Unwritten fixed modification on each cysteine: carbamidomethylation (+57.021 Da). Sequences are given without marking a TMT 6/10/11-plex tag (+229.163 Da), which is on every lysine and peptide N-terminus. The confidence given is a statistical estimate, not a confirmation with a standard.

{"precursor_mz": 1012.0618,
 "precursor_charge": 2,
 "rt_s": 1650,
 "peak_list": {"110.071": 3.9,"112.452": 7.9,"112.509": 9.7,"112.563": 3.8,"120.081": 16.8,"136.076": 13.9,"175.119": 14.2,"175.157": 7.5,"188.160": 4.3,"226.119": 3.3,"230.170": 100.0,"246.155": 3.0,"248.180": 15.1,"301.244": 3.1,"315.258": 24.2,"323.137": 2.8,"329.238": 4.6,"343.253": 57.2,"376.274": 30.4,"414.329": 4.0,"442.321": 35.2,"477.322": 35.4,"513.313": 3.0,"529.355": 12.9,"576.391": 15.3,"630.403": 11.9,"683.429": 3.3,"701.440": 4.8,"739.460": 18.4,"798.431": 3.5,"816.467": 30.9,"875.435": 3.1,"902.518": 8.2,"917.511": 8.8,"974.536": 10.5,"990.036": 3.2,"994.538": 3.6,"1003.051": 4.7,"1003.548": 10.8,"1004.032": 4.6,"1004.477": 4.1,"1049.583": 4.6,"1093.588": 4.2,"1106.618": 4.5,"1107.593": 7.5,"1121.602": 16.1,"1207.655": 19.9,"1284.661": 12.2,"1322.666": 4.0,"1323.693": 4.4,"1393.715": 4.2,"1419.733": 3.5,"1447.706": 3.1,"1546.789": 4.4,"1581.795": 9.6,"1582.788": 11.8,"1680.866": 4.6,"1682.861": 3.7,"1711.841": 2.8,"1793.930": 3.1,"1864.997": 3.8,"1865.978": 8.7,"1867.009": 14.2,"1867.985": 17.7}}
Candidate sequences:
- LVSTADTGFYYVTK | 99%
Chemical formula: C89[13C]8H149N17[15N]2O27
Matched intensity: 75%
Bonds covered: 13 of 13
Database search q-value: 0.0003
Source protein: Large ribosomal subunit protein bL33 (rpmG, A0A222EQZ8)
Location: 11-24
Taxon: Qipengyuania flava
Residues whose order the peaks leave open: none
Interpreted peaks: imm F = 120.08; imm Y = 136.08; whole tag = 230.17; a1+ = 315.26; b1+ = 343.25; y1+ = 376.27; a2+ = 414.33; b2+ = 442.32; y2+ = 477.32; b3+ = 529.36; y3+ = 576.39; b4+ = 630.40; b5-H2O+ = 683.43; b5+ = 701.44; y4+ = 739.46; b6+ = 816.47; y5+ = 902.52; b7+ = 917.51; b8+ = 974.54; precursor-H2O++ = 1003.05; precursor-NH3++ = 1003.55; y6+ = 1049.58; y7+ = 1106.62; b9+ = 1121.60; y8+ = 1207.66; b10+ = 1284.66; y9+ = 1322.67; y10+ = 1393.72; b12+ = 1546.79; y12+ = 1581.80; y12+ M+1 = 1582.79; y13+ = 1680.87

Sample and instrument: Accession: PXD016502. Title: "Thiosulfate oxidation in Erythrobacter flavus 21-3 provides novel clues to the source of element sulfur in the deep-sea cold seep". The origin of the sample is Qipengyuania flava. The sample: strain: 21-3; genome: CP032228; material: cells; genotype: wild type; medium: 2216E marine broth in artificial seawater. The digestion used trypsin. MS2 spectra: HCD, acquired on Q Exactive Plus.